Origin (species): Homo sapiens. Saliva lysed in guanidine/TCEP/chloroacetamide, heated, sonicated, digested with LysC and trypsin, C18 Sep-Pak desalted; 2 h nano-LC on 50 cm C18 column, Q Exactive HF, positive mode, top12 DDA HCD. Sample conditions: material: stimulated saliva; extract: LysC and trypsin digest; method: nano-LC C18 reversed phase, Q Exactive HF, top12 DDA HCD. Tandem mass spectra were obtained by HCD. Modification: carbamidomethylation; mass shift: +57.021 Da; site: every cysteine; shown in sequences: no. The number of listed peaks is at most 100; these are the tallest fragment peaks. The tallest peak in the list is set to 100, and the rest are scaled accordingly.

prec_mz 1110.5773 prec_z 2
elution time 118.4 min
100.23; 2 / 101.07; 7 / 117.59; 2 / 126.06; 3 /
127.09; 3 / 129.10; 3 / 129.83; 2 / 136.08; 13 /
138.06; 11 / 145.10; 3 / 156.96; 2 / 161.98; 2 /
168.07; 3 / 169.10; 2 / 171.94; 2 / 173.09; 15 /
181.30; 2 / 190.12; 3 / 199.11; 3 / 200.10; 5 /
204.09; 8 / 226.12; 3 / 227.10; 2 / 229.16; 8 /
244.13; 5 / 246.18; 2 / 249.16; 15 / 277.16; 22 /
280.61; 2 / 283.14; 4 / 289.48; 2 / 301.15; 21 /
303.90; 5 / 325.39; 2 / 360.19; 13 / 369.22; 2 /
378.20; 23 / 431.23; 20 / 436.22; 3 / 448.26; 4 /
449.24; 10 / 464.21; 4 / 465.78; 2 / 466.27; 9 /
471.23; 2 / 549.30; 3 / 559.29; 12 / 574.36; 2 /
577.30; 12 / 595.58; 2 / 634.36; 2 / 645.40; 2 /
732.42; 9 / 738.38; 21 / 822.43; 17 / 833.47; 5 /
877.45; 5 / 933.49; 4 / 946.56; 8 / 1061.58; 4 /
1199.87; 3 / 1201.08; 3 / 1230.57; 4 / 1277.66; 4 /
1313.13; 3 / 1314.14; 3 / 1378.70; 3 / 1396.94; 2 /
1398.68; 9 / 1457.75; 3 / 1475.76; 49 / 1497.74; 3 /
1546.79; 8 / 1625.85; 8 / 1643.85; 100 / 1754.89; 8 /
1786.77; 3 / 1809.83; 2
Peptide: YLTAQPAPTSEDLTSATNIVK [99%]
Modifications: none; Elemental formula: C97H158N24O35; Matched intensity: 78%; Bonds covered: 15 of 20; Protein: Alpha-2-macroglobulin (A2M, P01023); Location: 1216-1236; Measured neutral mass: 2219.140 Da; Order not shown by the fragments: Y1-L2, S10-E11, T17-I19, V20-K21
Interpreted peaks: imm(Q) (101.07), y1-H2O (129.10), imm(Y) (136.08), int(TA-CO) (145.10), int(PA) (169.10), int(TA) (173.09), int(PT) (199.11), int(AQ) (200.10), int(QP) (226.12), y2-NH3 (229.16), y2 (246.18), a2 (249.16), b2 (277.16), int(TAQ-H2O) (283.14), int(TAQ) (301.15), b3-H2O (360.19), b3 (378.20), b4-H2O (431.23), b4 (449.24), a5 (549.30), b5-H2O (559.29), y5 (574.36), b5 (577.30), y6 (645.40), y7 (732.42), y14^2 (738.38), y16^2 (822.43), y8 (833.47), y17-H2O^2 (877.45), y9 (946.56), y10 (1061.58), y12 (1277.66), y13 (1378.70), y14-H2O (1457.75), y14 (1475.76), y15 (1546.79), y16-H2O (1625.85), y16 (1643.85), y17-NH3 (1754.89)